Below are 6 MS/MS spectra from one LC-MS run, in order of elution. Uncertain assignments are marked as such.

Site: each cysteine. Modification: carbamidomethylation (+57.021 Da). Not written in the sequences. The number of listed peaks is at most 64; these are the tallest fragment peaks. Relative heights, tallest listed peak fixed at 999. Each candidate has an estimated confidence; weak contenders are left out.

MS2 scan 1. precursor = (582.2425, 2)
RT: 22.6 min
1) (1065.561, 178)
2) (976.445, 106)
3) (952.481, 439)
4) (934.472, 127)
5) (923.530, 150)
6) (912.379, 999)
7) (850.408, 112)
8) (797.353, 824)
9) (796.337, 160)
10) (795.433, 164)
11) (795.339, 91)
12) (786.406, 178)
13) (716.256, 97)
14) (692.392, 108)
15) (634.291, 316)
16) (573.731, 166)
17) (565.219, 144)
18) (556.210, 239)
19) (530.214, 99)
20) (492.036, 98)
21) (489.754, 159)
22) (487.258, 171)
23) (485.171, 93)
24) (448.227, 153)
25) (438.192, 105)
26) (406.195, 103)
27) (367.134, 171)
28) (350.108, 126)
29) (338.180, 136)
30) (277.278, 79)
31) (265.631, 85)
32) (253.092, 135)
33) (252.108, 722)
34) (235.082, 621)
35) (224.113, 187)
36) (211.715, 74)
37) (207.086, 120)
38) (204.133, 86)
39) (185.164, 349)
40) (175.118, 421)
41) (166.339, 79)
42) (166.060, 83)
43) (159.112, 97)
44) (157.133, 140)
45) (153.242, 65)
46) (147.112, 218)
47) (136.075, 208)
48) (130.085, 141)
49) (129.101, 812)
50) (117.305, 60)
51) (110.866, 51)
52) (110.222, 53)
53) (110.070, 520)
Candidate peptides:
1. NHDYGEAW[+15.9949]R, probability 0.75
Ion assignments:
1) (1065.561, 178) "unknown"
2) (976.445, 106) "unknown"
3) (952.481, 439) "unknown"
4) (934.472, 127) "unknown"
5) (923.530, 150) "unknown"
6) (912.379, 999) "y7"
7) (850.408, 112) "unknown"
8) (797.353, 824) "y6"
9) (796.337, 160) "unknown"
10) (795.433, 164) "unknown"
11) (795.339, 91) "unknown"
12) (786.406, 178) "unknown"
13) (716.256, 97) "b6"
14) (692.392, 108) "unknown"
15) (634.291, 316) "y5"
16) (573.731, 166) "precursor-NH3^2"
17) (565.219, 144) "unknown"
18) (556.210, 239) "unknown"
19) (530.214, 99) "unknown"
20) (492.036, 98) "unknown"
21) (489.754, 159) "unknown"
22) (487.258, 171) "unknown"
23) (485.171, 93) "unknown"
24) (448.227, 153) "y3"
25) (438.192, 105) "unknown"
26) (406.195, 103) "unknown"
27) (367.134, 171) "b3"
28) (350.108, 126) "b3-NH3"
29) (338.180, 136) "unknown"
30) (277.278, 79) "unknown"
31) (265.631, 85) "unknown"
32) (253.092, 135) "internal HD"
33) (252.108, 722) "b2"
34) (235.082, 621) "b2-NH3"
35) (224.113, 187) "a2"
36) (211.715, 74) "unknown"
37) (207.086, 120) "unknown"
38) (204.133, 86) "unknown"
39) (185.164, 349) "unknown"
40) (175.118, 421) "y1"
41) (166.339, 79) "unknown"
42) (166.060, 83) "unknown"
43) (159.112, 97) "unknown"
44) (157.133, 140) "unknown"
45) (153.242, 65) "unknown"
46) (147.112, 218) "unknown"
47) (136.075, 208) "Y immonium"
48) (130.085, 141) "unknown"
49) (129.101, 812) "unknown"
50) (117.305, 60) "unknown"
51) (110.866, 51) "unknown"
52) (110.222, 53) "unknown"
53) (110.070, 520) "H immonium"

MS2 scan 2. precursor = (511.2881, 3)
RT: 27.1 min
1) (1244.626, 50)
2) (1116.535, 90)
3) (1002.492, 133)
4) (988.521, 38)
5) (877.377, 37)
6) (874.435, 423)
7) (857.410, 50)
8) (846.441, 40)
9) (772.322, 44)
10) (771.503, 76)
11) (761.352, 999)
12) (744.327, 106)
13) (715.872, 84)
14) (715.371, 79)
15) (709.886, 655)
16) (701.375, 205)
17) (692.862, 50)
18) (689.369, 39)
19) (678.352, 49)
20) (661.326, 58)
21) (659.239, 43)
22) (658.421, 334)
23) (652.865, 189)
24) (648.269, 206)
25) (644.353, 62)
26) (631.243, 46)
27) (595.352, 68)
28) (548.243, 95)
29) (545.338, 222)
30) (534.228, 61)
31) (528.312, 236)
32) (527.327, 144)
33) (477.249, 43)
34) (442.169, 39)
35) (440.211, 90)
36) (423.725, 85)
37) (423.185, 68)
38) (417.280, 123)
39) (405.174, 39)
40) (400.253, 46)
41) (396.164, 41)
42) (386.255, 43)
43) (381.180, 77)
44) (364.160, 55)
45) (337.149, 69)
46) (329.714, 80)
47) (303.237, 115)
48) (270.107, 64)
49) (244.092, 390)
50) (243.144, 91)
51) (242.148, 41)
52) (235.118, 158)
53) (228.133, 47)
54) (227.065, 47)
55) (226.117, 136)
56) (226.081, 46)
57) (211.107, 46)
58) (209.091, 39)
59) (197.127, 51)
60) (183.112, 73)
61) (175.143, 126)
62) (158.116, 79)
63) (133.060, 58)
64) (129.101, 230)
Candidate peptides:
1. LNDRFDILQNKK[+28.0313], probability 0.80
2. LNDRFDILQNK[+28.0313]K, probability 0.10
Protein: N-acetylglucosamine kinase-like protein (Fjoh_4589, A5FB36) | Protein's organism: Flavobacterium johnsoniae
Ion assignments, taking the likeliest candidate:
1) (1244.626, 50) "unknown"
2) (1116.535, 90) "unknown"
3) (1002.492, 133) "unknown"
4) (988.521, 38) "unknown"
5) (877.377, 37) "unknown"
6) (874.435, 423) "b7"
7) (857.410, 50) "b7-NH3"
8) (846.441, 40) "a7"
9) (772.322, 44) "unknown"
10) (771.503, 76) "y6"
11) (761.352, 999) "b6"
12) (744.327, 106) "b6-NH3"
13) (715.872, 84) "unknown"
14) (715.371, 79) "unknown"
15) (709.886, 655) "y11^2"
16) (701.375, 205) "y11-NH3^2"
17) (692.862, 50) "unknown"
18) (689.369, 39) "unknown"
19) (678.352, 49) "unknown"
20) (661.326, 58) "unknown"
21) (659.239, 43) "unknown"
22) (658.421, 334) "y5"
23) (652.865, 189) "y10^2"
24) (648.269, 206) "unknown"
25) (644.353, 62) "y10-NH3^2"
26) (631.243, 46) "unknown"
27) (595.352, 68) "y9^2"
28) (548.243, 95) "unknown"
29) (545.338, 222) "y4"
30) (534.228, 61) "internal DRFD"
31) (528.312, 236) "y4-NH3"
32) (527.327, 144) "y4-H2O"
33) (477.249, 43) "unknown"
34) (442.169, 39) "unknown"
35) (440.211, 90) "unknown"
36) (423.725, 85) "unknown"
37) (423.185, 68) "unknown"
38) (417.280, 123) "y3"
39) (405.174, 39) "unknown"
40) (400.253, 46) "y3-NH3"
41) (396.164, 41) "unknown"
42) (386.255, 43) "y6^2"
43) (381.180, 77) "b6^2"
44) (364.160, 55) "unknown"
45) (337.149, 69) "unknown"
46) (329.714, 80) "y5^2"
47) (303.237, 115) "y2"
48) (270.107, 64) "unknown"
49) (244.092, 390) "unknown"
50) (243.144, 91) "internal NK"
51) (242.148, 41) "internal LQ"
52) (235.118, 158) "unknown"
53) (228.133, 47) "b2"
54) (227.065, 47) "unknown"
55) (226.117, 136) "unknown"
56) (226.081, 46) "unknown"
57) (211.107, 46) "b2-NH3"
58) (209.091, 39) "unknown"
59) (197.127, 51) "unknown"
60) (183.112, 73) "unknown"
61) (175.143, 126) "y1"
62) (158.116, 79) "y1-NH3"
63) (133.060, 58) "unknown"
64) (129.101, 230) "unknown"

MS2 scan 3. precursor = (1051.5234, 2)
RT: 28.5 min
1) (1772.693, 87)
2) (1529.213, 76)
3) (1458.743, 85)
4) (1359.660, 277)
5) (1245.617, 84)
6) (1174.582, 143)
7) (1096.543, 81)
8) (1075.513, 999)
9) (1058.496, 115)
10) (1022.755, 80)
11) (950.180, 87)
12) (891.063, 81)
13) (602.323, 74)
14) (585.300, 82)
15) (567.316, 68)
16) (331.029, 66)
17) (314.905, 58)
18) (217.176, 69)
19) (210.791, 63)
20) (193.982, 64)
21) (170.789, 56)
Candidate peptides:
1. ITKDDAVNAVPSMGTPTGGSR[+28.0313], probability 0.35
Ion assignments:
1) (1772.693, 87) "unknown"
2) (1529.213, 76) "unknown"
3) (1458.743, 85) "unknown"
4) (1359.660, 277) "y14"
5) (1245.617, 84) "y13"
6) (1174.582, 143) "y12"
7) (1096.543, 81) "unknown"
8) (1075.513, 999) "y11"
9) (1058.496, 115) "y11-NH3"
10) (1022.755, 80) "unknown"
11) (950.180, 87) "unknown"
12) (891.063, 81) "unknown"
13) (602.323, 74) "y6"
14) (585.300, 82) "y6-NH3"
15) (567.316, 68) "unknown"
16) (331.029, 66) "unknown"
17) (314.905, 58) "unknown"
18) (217.176, 69) "unknown"
19) (210.791, 63) "unknown"
20) (193.982, 64) "unknown"
21) (170.789, 56) "unknown"

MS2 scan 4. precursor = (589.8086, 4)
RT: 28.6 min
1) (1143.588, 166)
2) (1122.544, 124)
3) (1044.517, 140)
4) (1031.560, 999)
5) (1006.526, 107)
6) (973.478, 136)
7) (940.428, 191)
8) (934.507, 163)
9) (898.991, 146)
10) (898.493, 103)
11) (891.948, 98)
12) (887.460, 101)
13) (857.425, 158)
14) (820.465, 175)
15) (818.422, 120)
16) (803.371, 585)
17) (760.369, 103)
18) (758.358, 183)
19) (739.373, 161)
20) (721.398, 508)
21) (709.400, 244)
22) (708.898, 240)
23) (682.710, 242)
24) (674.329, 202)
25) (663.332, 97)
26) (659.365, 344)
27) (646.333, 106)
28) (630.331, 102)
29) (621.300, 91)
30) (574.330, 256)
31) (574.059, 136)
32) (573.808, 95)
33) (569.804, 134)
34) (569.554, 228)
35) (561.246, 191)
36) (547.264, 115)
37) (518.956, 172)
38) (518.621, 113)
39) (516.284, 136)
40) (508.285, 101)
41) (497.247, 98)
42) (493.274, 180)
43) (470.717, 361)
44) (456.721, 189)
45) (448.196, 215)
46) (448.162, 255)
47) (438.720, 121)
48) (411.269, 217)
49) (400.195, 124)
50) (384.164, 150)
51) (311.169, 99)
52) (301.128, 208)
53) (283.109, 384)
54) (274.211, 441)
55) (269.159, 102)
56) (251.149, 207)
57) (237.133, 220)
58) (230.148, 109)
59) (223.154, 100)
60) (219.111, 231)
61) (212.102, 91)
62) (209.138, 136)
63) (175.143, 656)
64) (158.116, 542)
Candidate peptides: no reliable match

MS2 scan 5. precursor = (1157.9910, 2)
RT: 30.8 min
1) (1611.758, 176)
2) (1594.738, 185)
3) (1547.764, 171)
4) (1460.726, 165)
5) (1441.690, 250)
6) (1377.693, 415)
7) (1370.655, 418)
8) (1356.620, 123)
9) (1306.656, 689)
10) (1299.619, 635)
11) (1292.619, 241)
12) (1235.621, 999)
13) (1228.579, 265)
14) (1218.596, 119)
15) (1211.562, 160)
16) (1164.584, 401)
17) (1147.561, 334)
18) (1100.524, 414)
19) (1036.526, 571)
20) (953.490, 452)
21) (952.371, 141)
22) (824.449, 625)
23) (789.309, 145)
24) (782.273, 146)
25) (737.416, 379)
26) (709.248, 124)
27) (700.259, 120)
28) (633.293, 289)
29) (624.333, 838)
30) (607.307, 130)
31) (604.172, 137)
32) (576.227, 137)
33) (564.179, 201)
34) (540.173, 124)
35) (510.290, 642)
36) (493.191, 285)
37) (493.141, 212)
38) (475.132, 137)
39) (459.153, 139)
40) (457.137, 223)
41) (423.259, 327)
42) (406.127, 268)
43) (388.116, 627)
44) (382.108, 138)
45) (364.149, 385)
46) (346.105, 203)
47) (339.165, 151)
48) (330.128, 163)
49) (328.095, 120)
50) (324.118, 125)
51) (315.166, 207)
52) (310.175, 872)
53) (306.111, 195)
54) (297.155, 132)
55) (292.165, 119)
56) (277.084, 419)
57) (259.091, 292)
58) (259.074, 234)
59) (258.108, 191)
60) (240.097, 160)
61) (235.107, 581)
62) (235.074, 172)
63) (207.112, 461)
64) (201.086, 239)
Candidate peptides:
1. YAEEMSM[+31.9898]AAAQM[+15.9949]ESLNSLYK, probability 0.70
2. YAEEM[+31.9898]SMAAAQM[+15.9949]ESLNSLYK, probability 0.20
Protein: GldL (gldL, A5FIS9) | Protein's organism: Flavobacterium johnsoniae
Ion assignments, taking the likeliest candidate:
1) (1611.758, 176) "unknown"
2) (1594.738, 185) "unknown"
3) (1547.764, 171) "unknown"
4) (1460.726, 165) "unknown"
5) (1441.690, 250) "y13"
6) (1377.693, 415) "y13-CH4SO"
7) (1370.655, 418) "y12"
8) (1356.620, 123) "unknown"
9) (1306.656, 689) "y12-CH4SO"
10) (1299.619, 635) "y11"
11) (1292.619, 241) "unknown"
12) (1235.621, 999) "y11-CH4SO"
13) (1228.579, 265) "y10"
14) (1218.596, 119) "unknown"
15) (1211.562, 160) "y10-NH3"
16) (1164.584, 401) "y10-CH4SO"
17) (1147.561, 334) "unknown"
18) (1100.524, 414) "y9"
19) (1036.526, 571) "y9-CH4SO"
20) (953.490, 452) "y8"
21) (952.371, 141) "unknown"
22) (824.449, 625) "y7"
23) (789.309, 145) "unknown"
24) (782.273, 146) "unknown"
25) (737.416, 379) "y6"
26) (709.248, 124) "unknown"
27) (700.259, 120) "unknown"
28) (633.293, 289) "unknown"
29) (624.333, 838) "y5"
30) (607.307, 130) "y5-NH3"
31) (604.172, 137) "unknown"
32) (576.227, 137) "unknown"
33) (564.179, 201) "unknown"
34) (540.173, 124) "unknown"
35) (510.290, 642) "y4"
36) (493.191, 285) "b4"
37) (493.141, 212) "unknown"
38) (475.132, 137) "unknown"
39) (459.153, 139) "unknown"
40) (457.137, 223) "unknown"
41) (423.259, 327) "y3"
42) (406.127, 268) "unknown"
43) (388.116, 627) "unknown"
44) (382.108, 138) "internal MSM[+31.9898]"
45) (364.149, 385) "b3"
46) (346.105, 203) "unknown"
47) (339.165, 151) "unknown"
48) (330.128, 163) "internal AEE"
49) (328.095, 120) "unknown"
50) (324.118, 125) "unknown"
51) (315.166, 207) "internal SLN"
52) (310.175, 872) "y2"
53) (306.111, 195) "internal M[+31.9898]AA"
54) (297.155, 132) "internal SLN-H2O"
55) (292.165, 119) "y2-H2O"
56) (277.084, 419) "internal M[+15.9949]E"
57) (259.091, 292) "internal EE"
58) (259.074, 234) "internal M[+15.9949]E-H2O"
59) (258.108, 191) "unknown"
60) (240.097, 160) "unknown"
61) (235.107, 581) "b2"
62) (235.074, 172) "internal M[+31.9898]A"
63) (207.112, 461) "a2"
64) (201.086, 239) "internal AE"

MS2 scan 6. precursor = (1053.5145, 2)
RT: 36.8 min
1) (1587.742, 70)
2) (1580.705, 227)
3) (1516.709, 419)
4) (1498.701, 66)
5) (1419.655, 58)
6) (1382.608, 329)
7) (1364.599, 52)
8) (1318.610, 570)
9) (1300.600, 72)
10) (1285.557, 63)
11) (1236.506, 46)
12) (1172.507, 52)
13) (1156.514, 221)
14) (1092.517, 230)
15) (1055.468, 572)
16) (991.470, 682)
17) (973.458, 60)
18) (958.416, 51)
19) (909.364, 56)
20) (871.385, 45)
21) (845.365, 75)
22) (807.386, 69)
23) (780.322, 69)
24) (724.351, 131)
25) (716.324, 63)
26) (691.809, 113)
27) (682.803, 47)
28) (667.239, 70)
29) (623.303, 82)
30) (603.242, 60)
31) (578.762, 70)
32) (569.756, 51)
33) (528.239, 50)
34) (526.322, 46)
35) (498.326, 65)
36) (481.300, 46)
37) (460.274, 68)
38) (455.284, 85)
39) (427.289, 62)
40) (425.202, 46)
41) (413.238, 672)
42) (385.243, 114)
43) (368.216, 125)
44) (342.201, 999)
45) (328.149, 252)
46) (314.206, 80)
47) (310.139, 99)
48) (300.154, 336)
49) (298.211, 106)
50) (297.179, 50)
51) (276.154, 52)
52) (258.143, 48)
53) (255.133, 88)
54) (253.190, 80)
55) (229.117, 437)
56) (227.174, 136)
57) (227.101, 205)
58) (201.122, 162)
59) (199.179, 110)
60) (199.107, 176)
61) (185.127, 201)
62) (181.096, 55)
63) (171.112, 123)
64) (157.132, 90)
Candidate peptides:
1. IDILAPTPETPSM[+15.9949]TM[+31.9898]ALEK, probability 0.90
Backbone bonds with an ion: 14 of 18 | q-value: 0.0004 | Protein: Uroporphyrinogen-III synthase (Fjoh_0556, A5FMI7) | Protein's organism: Flavobacterium johnsoniae | Stretches of unproven order: I1-D2, P6-T7, A16-L17, E18-K19
Ion assignments:
1) (1587.742, 70) "y15-CH4SO"
2) (1580.705, 227) "y14"
3) (1516.709, 419) "y14-CH4SO"
4) (1498.701, 66) "unknown"
5) (1419.655, 58) "y13-CH4SO"
6) (1382.608, 329) "y12"
7) (1364.599, 52) "y12-H2O"
8) (1318.610, 570) "y12-CH4SO"
9) (1300.600, 72) "unknown"
10) (1285.557, 63) "y11"
11) (1236.506, 46) "unknown"
12) (1172.507, 52) "unknown"
13) (1156.514, 221) "y10"
14) (1092.517, 230) "y10-CH4SO"
15) (1055.468, 572) "y9"
16) (991.470, 682) "y9-CH4SO"
17) (973.458, 60) "unknown"
18) (958.416, 51) "y8"
19) (909.364, 56) "unknown"
20) (871.385, 45) "y7"
21) (845.365, 75) "unknown"
22) (807.386, 69) "y7-CH4SO"
23) (780.322, 69) "unknown"
24) (724.351, 131) "y6"
25) (716.324, 63) "unknown"
26) (691.809, 113) "y12^2"
27) (682.803, 47) "y12-H2O^2"
28) (667.239, 70) "internal PSM[+15.9949]TM[+31.9898]A"
29) (623.303, 82) "y5"
30) (603.242, 60) "unknown"
31) (578.762, 70) "y10^2"
32) (569.756, 51) "y10-H2O^2"
33) (528.239, 50) "y9^2"
34) (526.322, 46) "b5"
35) (498.326, 65) "a5"
36) (481.300, 46) "unknown"
37) (460.274, 68) "y4"
38) (455.284, 85) "b4"
39) (427.289, 62) "a4"
40) (425.202, 46) "internal PTPE"
41) (413.238, 672) "internal DILA"
42) (385.243, 114) "unknown"
43) (368.216, 125) "unknown"
44) (342.201, 999) "b3"
45) (328.149, 252) "internal TPE"
46) (314.206, 80) "a3"
47) (310.139, 99) "internal TPE-H2O"
48) (300.154, 336) "unknown"
49) (298.211, 106) "internal ILA"
50) (297.179, 50) "unknown"
51) (276.154, 52) "y2"
52) (258.143, 48) "y2-H2O"
53) (255.133, 88) "unknown"
54) (253.190, 80) "unknown"
55) (229.117, 437) "b2"
56) (227.174, 136) "internal IL"
57) (227.101, 205) "internal PE"
58) (201.122, 162) "a2"
59) (199.179, 110) "internal IL-CO"
60) (199.107, 176) "internal PT"
61) (185.127, 201) "internal LA"
62) (181.096, 55) "internal PT-H2O"
63) (171.112, 123) "internal PT-CO"
64) (157.132, 90) "internal LA-CO"

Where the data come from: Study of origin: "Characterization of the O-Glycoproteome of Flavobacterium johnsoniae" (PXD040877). The sample was obtained from Flavobacterium johnsoniae UW101. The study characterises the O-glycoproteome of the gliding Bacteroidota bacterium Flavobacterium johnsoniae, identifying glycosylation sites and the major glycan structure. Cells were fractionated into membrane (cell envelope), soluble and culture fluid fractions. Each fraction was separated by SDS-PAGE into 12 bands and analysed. The sample: strain: UW101; material: soluble fraction; extract: SDS-PAGE gel bands, trypsin digest. Enzymatic digestion was performed using trypsin. Acquisition was done on Orbitrap Fusion Lumos.